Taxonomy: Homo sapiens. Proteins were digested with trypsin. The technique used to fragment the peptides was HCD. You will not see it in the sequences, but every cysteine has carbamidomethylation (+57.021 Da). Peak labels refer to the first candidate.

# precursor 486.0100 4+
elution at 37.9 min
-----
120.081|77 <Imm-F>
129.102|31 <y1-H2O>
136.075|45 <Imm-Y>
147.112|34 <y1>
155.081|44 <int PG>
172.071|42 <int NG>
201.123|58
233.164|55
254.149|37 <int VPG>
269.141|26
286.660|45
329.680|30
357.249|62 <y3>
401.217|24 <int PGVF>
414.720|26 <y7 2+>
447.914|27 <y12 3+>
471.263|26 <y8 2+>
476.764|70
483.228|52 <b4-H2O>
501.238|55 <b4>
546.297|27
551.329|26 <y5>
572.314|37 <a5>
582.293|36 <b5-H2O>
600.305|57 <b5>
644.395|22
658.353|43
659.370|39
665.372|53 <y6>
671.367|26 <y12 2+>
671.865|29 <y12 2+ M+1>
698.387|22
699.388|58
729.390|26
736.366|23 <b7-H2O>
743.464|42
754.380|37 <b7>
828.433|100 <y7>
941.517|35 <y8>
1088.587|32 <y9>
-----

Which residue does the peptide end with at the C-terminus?
K, lysine.

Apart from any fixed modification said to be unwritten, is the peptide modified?
The answer is no.

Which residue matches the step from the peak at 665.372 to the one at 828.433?
Observed difference: 163.061. Matching residue: tyrosine (Y). Residue mass: 163.063.

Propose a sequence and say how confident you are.
ESRQVPGVFLYNGHPIK
Certainty: 99%